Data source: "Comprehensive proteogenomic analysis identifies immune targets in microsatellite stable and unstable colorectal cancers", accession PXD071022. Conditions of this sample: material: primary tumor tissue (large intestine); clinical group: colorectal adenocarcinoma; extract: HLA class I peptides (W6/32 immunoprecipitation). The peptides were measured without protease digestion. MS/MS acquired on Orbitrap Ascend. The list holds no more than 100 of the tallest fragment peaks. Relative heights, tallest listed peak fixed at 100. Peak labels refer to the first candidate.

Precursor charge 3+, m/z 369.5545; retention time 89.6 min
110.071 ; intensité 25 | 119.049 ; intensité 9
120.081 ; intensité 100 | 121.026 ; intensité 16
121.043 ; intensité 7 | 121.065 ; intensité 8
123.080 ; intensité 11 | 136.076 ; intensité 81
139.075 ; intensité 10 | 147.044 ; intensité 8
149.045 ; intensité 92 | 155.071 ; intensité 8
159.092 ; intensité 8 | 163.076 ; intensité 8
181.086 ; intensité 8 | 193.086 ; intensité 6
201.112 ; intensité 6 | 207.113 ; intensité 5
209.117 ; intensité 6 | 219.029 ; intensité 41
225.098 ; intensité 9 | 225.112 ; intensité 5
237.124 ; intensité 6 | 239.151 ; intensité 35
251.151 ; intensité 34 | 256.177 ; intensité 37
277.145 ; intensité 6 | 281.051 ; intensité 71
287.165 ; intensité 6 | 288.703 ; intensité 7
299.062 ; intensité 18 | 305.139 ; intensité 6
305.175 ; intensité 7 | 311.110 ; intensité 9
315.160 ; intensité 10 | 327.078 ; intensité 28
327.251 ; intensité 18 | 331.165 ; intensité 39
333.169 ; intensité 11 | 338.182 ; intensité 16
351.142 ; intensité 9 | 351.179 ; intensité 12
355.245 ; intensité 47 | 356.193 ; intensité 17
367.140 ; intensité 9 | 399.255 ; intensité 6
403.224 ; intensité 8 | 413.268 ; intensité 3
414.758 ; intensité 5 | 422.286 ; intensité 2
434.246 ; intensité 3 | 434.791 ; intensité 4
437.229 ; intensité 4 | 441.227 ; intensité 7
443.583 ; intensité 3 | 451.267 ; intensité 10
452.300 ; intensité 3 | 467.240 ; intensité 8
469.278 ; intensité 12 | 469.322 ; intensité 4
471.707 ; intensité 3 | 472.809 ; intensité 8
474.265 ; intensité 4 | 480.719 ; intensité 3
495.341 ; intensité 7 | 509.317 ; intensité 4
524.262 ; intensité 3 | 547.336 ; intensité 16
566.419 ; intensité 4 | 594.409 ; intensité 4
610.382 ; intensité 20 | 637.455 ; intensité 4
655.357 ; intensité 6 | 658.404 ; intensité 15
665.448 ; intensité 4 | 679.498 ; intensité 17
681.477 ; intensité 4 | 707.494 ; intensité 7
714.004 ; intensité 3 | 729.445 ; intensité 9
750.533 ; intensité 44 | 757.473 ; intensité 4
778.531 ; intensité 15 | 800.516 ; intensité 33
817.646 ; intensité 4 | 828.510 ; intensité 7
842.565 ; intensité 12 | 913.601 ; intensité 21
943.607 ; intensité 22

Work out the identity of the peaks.
y3 at 356.193, y4 at 469.278, y5 at 655.357, b2 at 256.177, b3 at 355.245, b4 at 452.300, y3-H2O at 338.182, y4-H2O at 451.267, b2-NH3 at 239.151, b2-NH3++ at 120.081, a3 at 327.251, WLH internal at 437.229, WLHS internal at 524.262, immonium H at 110.071, immonium W at 159.092

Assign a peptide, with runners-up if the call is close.
VRVPWLHSL
Reliability: 99%
Also possible: none

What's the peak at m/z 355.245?
Identity of m/z 355.245: b3 - the first 3 residues (VRV), charge 1+.

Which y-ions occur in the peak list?
y3, y4 and y5.

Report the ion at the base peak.
m/z: 120.081 | Ion: b2-NH3++ | Description: the first 2 residues (VR), charge 2+ after loss of ammonia